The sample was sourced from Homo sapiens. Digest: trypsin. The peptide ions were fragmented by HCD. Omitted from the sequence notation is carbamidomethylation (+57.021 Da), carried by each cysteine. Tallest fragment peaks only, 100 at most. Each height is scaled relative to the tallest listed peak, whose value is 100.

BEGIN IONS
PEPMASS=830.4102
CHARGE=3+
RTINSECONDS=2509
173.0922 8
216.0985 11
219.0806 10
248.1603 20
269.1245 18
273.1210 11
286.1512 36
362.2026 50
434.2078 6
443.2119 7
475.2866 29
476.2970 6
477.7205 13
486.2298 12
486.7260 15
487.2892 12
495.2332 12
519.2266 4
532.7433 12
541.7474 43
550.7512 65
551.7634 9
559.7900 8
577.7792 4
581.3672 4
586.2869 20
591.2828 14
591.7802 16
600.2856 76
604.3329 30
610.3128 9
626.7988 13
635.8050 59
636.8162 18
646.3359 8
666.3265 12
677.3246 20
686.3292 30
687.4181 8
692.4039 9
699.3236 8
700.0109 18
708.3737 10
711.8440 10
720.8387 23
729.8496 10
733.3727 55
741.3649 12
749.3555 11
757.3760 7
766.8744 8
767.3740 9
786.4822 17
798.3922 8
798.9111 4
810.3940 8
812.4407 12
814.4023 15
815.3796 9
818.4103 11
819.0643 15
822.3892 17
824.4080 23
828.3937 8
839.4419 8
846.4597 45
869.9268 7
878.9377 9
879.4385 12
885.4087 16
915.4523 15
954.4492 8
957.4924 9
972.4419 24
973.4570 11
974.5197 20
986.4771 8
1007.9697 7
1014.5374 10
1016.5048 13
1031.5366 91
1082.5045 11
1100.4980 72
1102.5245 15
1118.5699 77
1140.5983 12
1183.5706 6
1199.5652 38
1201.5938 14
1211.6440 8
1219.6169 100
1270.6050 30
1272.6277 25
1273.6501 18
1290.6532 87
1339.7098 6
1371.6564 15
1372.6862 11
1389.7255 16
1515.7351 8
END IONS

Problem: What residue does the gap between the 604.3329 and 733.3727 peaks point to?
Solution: With a residue mass of 129.0426, glutamate (E) matches the gap of 129.0398.

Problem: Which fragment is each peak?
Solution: y3-NH3^2+ (173.09), int SQ (216.10), y2 (248.16), b2-NH3 (269.12), int GSQ (273.12), b2 (286.15), y3 (362.20), b9-H2O^2+ (434.21), b9^2+ (443.21), y4 (475.29), b10-H2O^2+ (477.72), b10^2+ (486.73), b11-H2O^2+ (541.75), b11^2+ (550.75), y10^2+ (559.79), b12-H2O^2+ (591.28), b12-NH3^2+ (591.78), b12^2+ (600.29), y5 (604.33), y11^2+ (610.31), b13-H2O^2+ (626.80), b13^2+ (635.81), y12-H2O^2+ (636.82), b14-H2O^2+ (677.32), b14^2+ (686.33), b15-H2O^2+ (720.84), b15^2+ (729.85), y6 (733.37), b16-H2O^2+ (749.36), b17^2+ (822.39), parent-H2O^3+ (824.41), b8 (828.39), y7 (846.46), b18-H2O^2+ (869.93), b18^2+ (878.94), b18^2+ 13C (879.44), b9 (885.41), y8-NH3 (957.49), b10 (972.44), y8 (974.52), b20^2+ (1007.97), y9 (1031.54), b11 (1100.50), y22^2+ (1102.52), y10 (1118.57), b12 (1199.57), y11-H2O (1201.59), y11 (1219.62), b13 (1270.61), y12-H2O (1272.63), y12 (1290.65), b14 (1371.66), y13-NH3 (1372.69), y13 (1389.73)

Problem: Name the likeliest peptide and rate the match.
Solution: ERPPSSSSGSQVATSGQLEEINTK (99%)

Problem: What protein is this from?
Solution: One cut domain family member 2 (ONECUT2, O95948), residues 313 to 336.

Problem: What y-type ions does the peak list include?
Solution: y2, y3, y4, y5, y6, y7, y8, y9, y10, y11, y12, y13 and y22.

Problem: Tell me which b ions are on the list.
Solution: b2, b8, b9, b10, b11, b12, b13, b14, b15, b17, b18 and b20.

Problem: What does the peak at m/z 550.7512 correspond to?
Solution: m/z 550.7512, ion b11^2+, the first 11 residues (ERPPSSSSGSQ), charge 2+.